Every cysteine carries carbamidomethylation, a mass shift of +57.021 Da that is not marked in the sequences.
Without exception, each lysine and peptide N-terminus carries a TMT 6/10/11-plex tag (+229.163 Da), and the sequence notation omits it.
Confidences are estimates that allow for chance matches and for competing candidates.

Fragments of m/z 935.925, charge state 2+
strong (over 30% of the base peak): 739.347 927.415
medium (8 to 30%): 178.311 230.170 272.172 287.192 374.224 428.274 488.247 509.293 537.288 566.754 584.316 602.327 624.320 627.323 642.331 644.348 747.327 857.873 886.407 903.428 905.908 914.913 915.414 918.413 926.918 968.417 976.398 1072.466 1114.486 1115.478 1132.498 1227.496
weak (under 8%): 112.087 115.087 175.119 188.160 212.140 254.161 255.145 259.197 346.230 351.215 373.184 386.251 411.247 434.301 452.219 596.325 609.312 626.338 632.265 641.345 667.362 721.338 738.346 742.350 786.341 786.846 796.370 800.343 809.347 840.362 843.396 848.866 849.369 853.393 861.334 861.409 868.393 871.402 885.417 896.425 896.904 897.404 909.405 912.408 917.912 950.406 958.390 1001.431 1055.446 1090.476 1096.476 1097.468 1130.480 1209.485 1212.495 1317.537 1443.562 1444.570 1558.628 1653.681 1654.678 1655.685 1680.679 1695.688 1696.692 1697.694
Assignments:
  175.12 y1+
  272.17 y2+
  428.27 y3+
  644.35 y5+
  903.43 y8+
  452.22 y8++
  1132.50 y11+
  566.75 y11++
  287.19 b1+
  374.22 b2+
  537.29 b3+
  624.32 b4+
  739.35 b5+
  796.37 b6+
  853.39 b7+
  968.42 b8+
  1055.45 b9+
  1227.50 b11+
  1443.56 b13+
  800.34 b14++
  848.87 b15++
  254.16 y2-H2O+
  255.15 y2-NH3+
  411.25 y3-NH3+
  626.34 y5-H2O+
  627.32 y5-NH3+
  742.35 y6-NH3+
  885.42 y8-H2O+
  886.41 y8-NH3+
  1001.43 y9-NH3+
  1114.49 y11-H2O+
  1115.48 y11-NH3+
  1317.54 y13-NH3+
  721.34 b5-H2O+
  950.41 b8-H2O+
  1209.49 b11-H2O+
  840.36 b15-NH3++
  259.20 a1+
  346.23 a2+
  509.29 a3+
  596.33 a4+
  926.92 precursor-H2O++
  927.42 precursor-NH3++
  373.18 internal-SER
  112.09 imm R-NH3
  230.17 intact tag
  849.37 b15++ isotope
  1444.57 b13+ isotope
Putative IDs:
* GSYSN(+0.98)GGDSGDSERPR [99%]
Mods: deamidation on N5 | Monoisotopic mass: 1869.8292 Da | Matched intensity: 64% | Bonds covered: 13 of 15 | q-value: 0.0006

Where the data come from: This one is from Arabidopsis thaliana. Recorded for this sample: strain: Col-4; material: seedlings; genotype: wild type; medium: half-strength Murashige and Skoog, 1% sucrose, agar; fraction: 5. Digestion protease: trypsin. Acquired on Orbitrap Fusion Lumos with HCD.